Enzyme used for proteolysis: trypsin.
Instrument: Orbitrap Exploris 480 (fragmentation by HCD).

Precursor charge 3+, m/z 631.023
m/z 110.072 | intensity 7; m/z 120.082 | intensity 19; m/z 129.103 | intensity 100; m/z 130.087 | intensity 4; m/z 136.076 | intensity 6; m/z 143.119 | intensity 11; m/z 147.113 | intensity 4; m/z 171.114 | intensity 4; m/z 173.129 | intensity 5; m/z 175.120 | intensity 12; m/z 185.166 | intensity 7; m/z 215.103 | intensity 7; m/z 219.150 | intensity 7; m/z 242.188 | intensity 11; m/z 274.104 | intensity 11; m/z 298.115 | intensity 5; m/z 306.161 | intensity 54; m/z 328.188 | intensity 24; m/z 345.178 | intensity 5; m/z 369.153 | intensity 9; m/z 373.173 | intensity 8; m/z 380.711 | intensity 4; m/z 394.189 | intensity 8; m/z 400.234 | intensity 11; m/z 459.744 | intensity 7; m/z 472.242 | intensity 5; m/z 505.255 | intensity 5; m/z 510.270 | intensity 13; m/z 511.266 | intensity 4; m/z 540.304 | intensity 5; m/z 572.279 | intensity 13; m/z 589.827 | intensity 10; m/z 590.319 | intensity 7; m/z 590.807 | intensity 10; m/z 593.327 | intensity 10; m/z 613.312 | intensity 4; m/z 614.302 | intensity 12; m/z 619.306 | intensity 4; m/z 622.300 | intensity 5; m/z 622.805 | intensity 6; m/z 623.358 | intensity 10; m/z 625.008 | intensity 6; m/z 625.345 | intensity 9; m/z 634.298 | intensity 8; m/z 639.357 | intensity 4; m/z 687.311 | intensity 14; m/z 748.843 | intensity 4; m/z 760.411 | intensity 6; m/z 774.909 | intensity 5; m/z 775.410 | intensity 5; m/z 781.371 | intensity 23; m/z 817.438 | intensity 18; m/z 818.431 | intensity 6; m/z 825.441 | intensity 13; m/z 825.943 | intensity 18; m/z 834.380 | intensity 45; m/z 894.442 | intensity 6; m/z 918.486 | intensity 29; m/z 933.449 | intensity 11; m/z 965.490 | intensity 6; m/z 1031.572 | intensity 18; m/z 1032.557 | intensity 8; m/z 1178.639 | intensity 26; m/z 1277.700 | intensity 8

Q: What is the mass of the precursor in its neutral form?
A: 1890.047 Da, where the mass equals 3 times (m/z − 1.00728).

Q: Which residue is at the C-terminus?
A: That is arginine (R).

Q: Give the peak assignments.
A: 175.120 = y_1; 510.270 = y_4; 623.358 = y_5; 760.411 = y_6; 380.711 = y_6^2; 817.438 = y_7; 918.486 = y_8; 459.744 = y_8^2; 1031.572 = y_9; 1178.639 = y_10; 589.827 = y_10^2; 1277.700 = y_11; 639.357 = y_11^2; 774.909 = y_14^2; 825.441 = y_15^2; 593.327 = y_16^3; 242.188 = b_2; 625.345 = parent-NH3^3; 274.104 = TGD internal; 373.173 = TGDV internal; 110.072 = immonium H; 120.082 = immonium F; 136.076 = immonium Y; 775.410 = y_14^2 M+1; 825.943 = y_15^2 M+1

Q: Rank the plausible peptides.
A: LKTGDVVFITGHIYTAR
Confidence: 99%